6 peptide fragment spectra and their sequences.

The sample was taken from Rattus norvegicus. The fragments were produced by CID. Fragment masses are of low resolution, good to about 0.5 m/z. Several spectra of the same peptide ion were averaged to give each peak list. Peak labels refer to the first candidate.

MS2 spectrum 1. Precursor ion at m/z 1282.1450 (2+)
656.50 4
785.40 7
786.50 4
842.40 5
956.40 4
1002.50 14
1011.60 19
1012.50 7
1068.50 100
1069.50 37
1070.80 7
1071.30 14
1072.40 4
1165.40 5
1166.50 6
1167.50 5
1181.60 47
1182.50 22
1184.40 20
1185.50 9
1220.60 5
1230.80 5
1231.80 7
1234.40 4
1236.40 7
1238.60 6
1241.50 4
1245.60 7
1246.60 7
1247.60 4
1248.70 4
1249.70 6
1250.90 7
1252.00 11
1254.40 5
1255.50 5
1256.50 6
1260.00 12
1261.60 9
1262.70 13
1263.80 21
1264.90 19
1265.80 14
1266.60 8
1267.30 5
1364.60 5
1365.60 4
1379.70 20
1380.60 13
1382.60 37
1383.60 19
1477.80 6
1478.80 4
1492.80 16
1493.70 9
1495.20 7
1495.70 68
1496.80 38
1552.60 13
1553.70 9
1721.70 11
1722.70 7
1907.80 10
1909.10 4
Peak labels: 785.40 y_6 | 1011.60 y_8 | 1068.50 y_9 | 1181.60 y_10 | 1379.70 y_12 | 1492.80 y_13 | 1721.70 y_15 | 1907.80 y_17 | 842.40 b_7 | 956.40 b_8 | 1071.30 b_9 | 1184.40 b_10 | 1382.60 b_12 | 1495.70 b_13 | 1552.60 b_14 | 1262.70 y_11-18 | 1166.50 b_10-18 | 1364.60 b_12-18 | 1477.80 b_13-18 | 1255.50 a_11 | 786.50 y_6+i | 1012.50 y_8+i | 1069.50 y_9+i | 1072.40 b_9+i | 1182.50 y_10+i | 1185.50 b_10+i | 1380.60 y_12+i | 1383.60 b_12+i | 1493.70 y_13+i | 1496.80 b_13+i | 1553.70 b_14+i | 1722.70 y_15+i
Candidate: HELFESVNDIVVLGPEQFYATR
Certainty: 0.90

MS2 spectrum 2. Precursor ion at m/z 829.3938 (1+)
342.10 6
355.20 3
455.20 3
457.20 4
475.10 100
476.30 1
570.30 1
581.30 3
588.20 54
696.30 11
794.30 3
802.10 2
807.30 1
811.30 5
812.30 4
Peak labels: 475.10 y_4 | 588.20 y_5 | 581.30 b_5 | 696.30 b_6 | 811.30 prec-18 | 476.30 y_4+i
Candidate: IQLPEDD
Certainty: 0.98

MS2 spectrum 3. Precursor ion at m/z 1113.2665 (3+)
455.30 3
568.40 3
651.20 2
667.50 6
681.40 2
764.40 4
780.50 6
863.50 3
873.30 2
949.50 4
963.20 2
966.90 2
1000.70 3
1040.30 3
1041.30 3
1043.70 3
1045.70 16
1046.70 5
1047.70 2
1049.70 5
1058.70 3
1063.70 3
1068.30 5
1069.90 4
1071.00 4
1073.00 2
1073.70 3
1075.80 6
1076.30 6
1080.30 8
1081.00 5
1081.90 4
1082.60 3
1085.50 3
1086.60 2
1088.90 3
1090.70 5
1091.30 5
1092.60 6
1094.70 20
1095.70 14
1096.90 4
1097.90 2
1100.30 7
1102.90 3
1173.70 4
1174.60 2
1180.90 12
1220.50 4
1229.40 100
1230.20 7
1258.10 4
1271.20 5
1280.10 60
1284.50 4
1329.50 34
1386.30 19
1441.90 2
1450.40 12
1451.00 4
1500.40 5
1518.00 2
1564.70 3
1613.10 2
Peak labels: 1045.70 y_10 | 1173.70 y_11 | 1518.00 y_15 | 873.30 y_17(2+) | 1180.90 y_23(2+) | 1229.40 y_24(2+) | 1280.10 y_25(2+) | 1329.50 y_26(2+) | 1450.40 y_28(2+) | 1613.10 y_31(2+) | 568.40 b_5 | 681.40 b_6 | 780.50 b_7 | 863.50 b_8-18 | 1046.70 y_10+i | 1174.60 y_11+i
Candidate: IPEVELVTPGAQETEKVTSGVKPSGLQVSTTR
Certainty: 0.90

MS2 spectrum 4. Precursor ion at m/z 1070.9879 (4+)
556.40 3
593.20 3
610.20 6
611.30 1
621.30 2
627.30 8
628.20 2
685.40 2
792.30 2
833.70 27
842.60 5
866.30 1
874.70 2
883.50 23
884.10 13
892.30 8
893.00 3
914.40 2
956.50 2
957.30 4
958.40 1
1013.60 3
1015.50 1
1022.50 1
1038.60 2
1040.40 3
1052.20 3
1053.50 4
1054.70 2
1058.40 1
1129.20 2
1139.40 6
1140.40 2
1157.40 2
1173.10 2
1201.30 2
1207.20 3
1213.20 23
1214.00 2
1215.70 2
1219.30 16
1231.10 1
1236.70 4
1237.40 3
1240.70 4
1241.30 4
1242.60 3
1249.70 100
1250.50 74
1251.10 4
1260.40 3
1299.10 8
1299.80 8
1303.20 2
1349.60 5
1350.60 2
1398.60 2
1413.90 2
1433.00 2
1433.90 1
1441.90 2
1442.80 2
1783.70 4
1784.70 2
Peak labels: 1129.20 y_23(2+) | 1249.70 y_26(2+) | 1299.10 y_27(2+) | 1349.60 y_28(2+) | 1242.60 y_38(3+) | 627.30 b_6 | 1783.70 b_17 | 610.20 b_6-17 | 1139.40 b_11-17 | 883.50 b_17-18(2+) | 1213.20 y_37-18(3+) or y_37-17(3+) | 1219.30 y_37(3+) or b_24-17(2+) | 611.30 b_6-17+i | 628.20 b_6+i | 1140.40 b_11-17+i | 1784.70 b_17+i
Candidate: NNQQAAPESSEELGQTVPGSETQAGSEGGAKPEPESQGSEGPK
Certainty: 0.90

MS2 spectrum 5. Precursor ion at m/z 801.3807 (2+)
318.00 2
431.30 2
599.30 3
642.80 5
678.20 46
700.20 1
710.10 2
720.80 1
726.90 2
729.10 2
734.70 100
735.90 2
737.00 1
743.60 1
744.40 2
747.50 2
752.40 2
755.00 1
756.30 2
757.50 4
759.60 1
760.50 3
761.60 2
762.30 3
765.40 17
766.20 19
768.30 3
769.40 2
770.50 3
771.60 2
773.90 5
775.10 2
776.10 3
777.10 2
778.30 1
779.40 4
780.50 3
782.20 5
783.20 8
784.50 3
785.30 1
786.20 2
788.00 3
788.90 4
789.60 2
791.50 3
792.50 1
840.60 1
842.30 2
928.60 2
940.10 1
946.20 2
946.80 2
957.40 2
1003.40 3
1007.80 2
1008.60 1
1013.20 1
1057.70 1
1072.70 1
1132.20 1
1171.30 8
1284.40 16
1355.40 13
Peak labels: 431.30 y_4 | 1003.40 y_9 | 599.30 b_5 | 1171.30 b_10 | 1284.40 b_11 | 1355.40 b_12
Candidate: LEQVEDQDDVIALD
Certainty: 0.90

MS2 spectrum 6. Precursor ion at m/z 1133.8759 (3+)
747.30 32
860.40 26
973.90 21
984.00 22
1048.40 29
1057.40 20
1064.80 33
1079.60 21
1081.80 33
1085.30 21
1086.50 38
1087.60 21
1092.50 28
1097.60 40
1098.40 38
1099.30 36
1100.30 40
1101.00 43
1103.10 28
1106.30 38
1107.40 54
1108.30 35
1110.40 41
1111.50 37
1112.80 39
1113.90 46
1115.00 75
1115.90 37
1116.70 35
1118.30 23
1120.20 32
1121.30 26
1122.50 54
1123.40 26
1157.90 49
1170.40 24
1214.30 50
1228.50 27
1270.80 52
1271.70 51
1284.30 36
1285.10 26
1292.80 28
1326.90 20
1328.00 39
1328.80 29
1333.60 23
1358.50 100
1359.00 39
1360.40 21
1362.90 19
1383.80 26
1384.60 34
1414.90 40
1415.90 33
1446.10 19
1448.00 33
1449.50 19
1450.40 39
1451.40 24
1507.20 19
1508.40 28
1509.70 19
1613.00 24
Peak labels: 747.30 y_6 | 860.40 y_7 | 1086.50 y_9 | 1228.50 y_20(2+) | 1292.80 y_21(2+) | 1358.50 y_22(2+) | 1414.90 y_23(2+) | 1450.40 y_24(2+) | 1048.40 y_26(3+) | 1115.00 y_28(3+) | 1101.00 b_19(2+) | 1157.90 b_20(2+) | 1214.30 b_21(2+) | 1383.80 b_24(2+) | 1448.00 b_25(2+) | 1270.80 y_11 or b_22(2+) | 1087.60 y_9+i
Candidate: GSLQDALMQC(cam)QDFHEMTHALLLLLENTDR
Certainty: 0.99